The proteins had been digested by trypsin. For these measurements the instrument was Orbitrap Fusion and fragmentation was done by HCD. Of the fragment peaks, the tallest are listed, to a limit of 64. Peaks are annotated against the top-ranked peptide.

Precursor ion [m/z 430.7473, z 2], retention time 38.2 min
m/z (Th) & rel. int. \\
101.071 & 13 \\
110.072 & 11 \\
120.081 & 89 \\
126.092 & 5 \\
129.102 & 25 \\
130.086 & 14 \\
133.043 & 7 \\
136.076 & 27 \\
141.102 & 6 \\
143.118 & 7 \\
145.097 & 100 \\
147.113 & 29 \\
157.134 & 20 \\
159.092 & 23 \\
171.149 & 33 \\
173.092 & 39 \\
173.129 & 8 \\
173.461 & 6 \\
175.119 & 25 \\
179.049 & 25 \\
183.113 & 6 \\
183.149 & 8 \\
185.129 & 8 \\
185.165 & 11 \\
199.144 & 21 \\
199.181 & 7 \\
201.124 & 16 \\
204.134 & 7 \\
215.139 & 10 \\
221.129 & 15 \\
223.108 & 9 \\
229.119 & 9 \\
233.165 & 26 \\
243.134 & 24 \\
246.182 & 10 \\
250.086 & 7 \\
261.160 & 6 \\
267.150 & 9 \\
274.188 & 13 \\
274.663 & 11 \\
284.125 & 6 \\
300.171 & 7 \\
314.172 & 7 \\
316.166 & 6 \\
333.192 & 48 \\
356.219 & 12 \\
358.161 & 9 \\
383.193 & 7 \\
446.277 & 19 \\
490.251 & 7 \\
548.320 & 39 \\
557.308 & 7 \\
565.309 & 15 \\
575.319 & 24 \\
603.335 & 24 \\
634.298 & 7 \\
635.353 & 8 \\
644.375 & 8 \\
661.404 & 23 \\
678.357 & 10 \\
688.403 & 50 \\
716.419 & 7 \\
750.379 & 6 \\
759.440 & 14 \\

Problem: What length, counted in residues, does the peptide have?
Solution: 7 residues long.

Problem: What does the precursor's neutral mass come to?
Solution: 859.480 Da, which is the difference m/z − 1.00728 multiplied by 2.

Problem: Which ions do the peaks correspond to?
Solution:
147.11  y1
333.19  y2
446.28  y3
575.32  y4
688.40  y5
759.44  y6
173.09  b2
129.10  y1-H2O
130.09  y1-NH3
316.17  y2-NH3
557.31  y4-H2O
145.10  a2
314.17  int ALE
356.22  int LEI
159.09  imm(W)

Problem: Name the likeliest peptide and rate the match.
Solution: TALEIWK
Conf.: very strong

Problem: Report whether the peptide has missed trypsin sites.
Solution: None were missed.